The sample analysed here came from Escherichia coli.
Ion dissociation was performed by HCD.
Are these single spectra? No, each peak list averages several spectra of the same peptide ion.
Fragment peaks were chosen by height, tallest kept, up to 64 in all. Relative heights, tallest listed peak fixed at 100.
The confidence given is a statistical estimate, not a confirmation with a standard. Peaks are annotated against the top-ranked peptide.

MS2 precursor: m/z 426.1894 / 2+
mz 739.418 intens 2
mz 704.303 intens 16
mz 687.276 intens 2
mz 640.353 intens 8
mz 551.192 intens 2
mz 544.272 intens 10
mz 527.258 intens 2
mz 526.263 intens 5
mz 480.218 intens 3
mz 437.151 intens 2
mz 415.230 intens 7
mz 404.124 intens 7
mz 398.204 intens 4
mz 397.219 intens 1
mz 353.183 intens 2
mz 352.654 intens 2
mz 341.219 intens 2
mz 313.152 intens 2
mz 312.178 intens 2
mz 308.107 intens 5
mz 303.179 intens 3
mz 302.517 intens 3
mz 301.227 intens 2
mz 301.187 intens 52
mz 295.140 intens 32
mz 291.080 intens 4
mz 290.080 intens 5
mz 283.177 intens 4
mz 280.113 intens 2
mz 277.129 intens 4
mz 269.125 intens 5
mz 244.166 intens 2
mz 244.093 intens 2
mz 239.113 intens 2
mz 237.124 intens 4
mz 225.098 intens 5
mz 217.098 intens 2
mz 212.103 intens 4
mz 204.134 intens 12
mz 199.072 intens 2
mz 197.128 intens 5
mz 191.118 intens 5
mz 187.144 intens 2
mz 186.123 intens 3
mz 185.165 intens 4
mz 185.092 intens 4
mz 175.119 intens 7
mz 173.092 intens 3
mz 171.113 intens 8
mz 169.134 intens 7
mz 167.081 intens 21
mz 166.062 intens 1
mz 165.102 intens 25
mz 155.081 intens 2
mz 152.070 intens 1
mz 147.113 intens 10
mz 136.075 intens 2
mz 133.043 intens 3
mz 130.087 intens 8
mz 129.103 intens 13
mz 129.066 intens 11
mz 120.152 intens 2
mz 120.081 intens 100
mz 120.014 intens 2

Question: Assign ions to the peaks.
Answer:
147.11  y1+
204.13  y2+
301.19  y3+
415.23  y4+
544.27  y5+
704.30  y6+
352.65  y6++
308.11  b2+
437.15  b3+
551.19  b4+
129.10  y1-H2O+
130.09  y1-NH3+
186.12  y2-H2O+
283.18  y3-H2O+
397.22  y4-H2O+
398.20  y4-NH3+
526.26  y5-H2O+
280.11  a2+
155.08  int. PG
212.10  int. NP
244.09  int. EN
269.13  int. NPG
290.08  int. C[Carbamidomethyl]E
404.12  int. C[Carbamidomethyl]EN
120.08  imm F
133.04  imm C(cam)
527.26  y5-H2O+ iso1

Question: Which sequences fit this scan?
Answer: FC[Carbamidomethyl]ENPGK, almost certain, 99%